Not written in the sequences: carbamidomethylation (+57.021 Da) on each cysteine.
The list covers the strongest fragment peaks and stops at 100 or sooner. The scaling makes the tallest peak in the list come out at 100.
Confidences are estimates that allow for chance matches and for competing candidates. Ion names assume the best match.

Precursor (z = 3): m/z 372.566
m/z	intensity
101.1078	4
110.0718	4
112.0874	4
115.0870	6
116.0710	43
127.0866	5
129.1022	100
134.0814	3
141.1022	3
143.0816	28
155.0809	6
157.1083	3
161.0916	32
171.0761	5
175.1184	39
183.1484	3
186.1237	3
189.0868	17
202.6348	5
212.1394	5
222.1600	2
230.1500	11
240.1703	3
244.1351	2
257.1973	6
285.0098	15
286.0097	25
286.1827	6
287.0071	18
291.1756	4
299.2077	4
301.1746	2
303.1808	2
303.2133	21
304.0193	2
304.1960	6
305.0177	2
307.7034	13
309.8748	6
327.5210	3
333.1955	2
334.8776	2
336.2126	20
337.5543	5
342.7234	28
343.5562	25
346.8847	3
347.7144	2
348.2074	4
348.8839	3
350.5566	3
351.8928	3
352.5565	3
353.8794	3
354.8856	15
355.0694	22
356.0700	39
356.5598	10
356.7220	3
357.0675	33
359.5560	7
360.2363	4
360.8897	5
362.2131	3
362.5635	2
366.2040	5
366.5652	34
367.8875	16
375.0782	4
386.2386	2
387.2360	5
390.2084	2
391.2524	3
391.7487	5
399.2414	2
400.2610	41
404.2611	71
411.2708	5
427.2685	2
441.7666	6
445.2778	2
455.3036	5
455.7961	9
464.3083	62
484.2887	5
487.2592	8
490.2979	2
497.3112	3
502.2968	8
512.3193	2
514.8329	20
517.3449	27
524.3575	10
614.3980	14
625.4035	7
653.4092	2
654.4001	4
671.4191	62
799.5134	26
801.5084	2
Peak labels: y1 +R 175.1184, y2 +K 303.2133, y3 +T 404.2611, y3²⁺ 202.6348, y4 +L 517.3449, y5 +P 614.3980, y5²⁺ 307.7034, y6 +G 671.4191, y6²⁺ 336.2126, y7 +K 799.5134, y7²⁺ 400.2610, y8²⁺ +K 464.3083, y8³⁺ 309.8748, y9²⁺ +T 514.8329, y9³⁺ 343.5562, b2 +ST 189.0868, b4 +KK 445.2778, b5 +G 502.2968, b7²⁺ +PL 356.7220, y1-H2O 157.1083, y3-NH3 387.2360, y6-H2O 653.4092, y7-H2O²⁺ 391.2524, y7-NH3²⁺ 391.7487, y8-H2O²⁺ 455.3036, y8-NH3²⁺ 455.7961, b2-H2O 171.0761, b4-H2O 427.2685, b5-H2O 484.2887, b6-H2O²⁺ 291.1756, b7-H2O²⁺ 347.7144, b7-NH3²⁺ 348.2074, a2 161.0916, precursor-H2O³⁺ 366.5652, int(GP-CO) 127.0866, int(GP) 155.0809, int(KG) 186.1237, int(TK-H2O) 212.1394, int(TK) 230.1500, int(KK) 257.1973, int(KKGP) 411.2708, imm K 101.1078, imm R-NH3 112.0874
Leading candidate: STKKGPLTKR, almost certain
Modifications: none | Source protein: GTP-binding protein 1 (GTPBP1, O00178) | Position in protein: 593-602 | Taxon: Homo sapiens | Observed mass: 1114.676 Da

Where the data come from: The biological material was derived from Homo sapiens. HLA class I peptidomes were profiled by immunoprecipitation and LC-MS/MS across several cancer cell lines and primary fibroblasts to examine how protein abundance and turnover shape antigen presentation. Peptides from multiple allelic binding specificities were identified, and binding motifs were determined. Sample conditions: strain: HCC1143; material: cells; extract: HLA class I bound peptides (immunoprecipitation); method: Q Exactive. The peptide ions were fragmented by HCD.